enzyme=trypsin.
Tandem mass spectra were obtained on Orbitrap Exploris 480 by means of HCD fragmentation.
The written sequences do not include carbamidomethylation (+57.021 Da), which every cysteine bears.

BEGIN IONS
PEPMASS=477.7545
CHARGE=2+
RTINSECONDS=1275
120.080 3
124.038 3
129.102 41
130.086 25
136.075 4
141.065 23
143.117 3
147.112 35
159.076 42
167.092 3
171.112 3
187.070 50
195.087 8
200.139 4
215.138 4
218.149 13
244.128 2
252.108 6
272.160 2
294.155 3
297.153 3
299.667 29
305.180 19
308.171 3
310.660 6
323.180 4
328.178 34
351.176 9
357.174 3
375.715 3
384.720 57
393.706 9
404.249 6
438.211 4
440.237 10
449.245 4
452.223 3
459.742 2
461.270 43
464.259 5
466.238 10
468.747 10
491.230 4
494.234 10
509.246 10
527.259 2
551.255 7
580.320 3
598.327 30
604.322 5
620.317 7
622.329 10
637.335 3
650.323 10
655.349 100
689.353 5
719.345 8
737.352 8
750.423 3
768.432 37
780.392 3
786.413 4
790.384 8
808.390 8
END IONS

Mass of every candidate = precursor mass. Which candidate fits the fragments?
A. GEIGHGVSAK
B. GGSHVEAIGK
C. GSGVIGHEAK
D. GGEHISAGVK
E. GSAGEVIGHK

The answer is A.

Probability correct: 99%
Peaks accounted for: {"147.112": "y1", "218.149": "y2", "305.180": "y3", "404.249": "y4", "461.270": "y5", "598.327": "y6", "299.667": "y6 2+", "655.349": "y7", "328.178": "y7 2+", "768.432": "y8", "384.720": "y8 2+", "449.245": "y9 2+", "187.070": "b2", "357.174": "b4", "494.234": "b5", "551.255": "b6", "650.323": "b7", "737.352": "b8", "808.390": "b9", "129.102": "y1-H2O", "130.086": "y1-NH3", "200.139": "y2-H2O", "580.320": "y6-H2O", "637.335": "y7-H2O", "750.423": "y8-H2O", "375.715": "y8-H2O 2+", "440.237": "y9-H2O 2+", "719.345": "b8-H2O", "790.384": "b9-H2O", "159.076": "a2", "272.160": "a3", "466.238": "a5", "622.329": "a7", "780.392": "a9", "468.747": "parent-H2O 2+", "143.117": "internal IG-CO", "167.092": "internal GH-CO", "171.112": "internal IG", "195.087": "internal GH", "244.128": "internal GVS", "252.108": "internal GHG", "294.155": "internal HGV", "308.171": "internal IGH", "351.176": "internal GHGV"}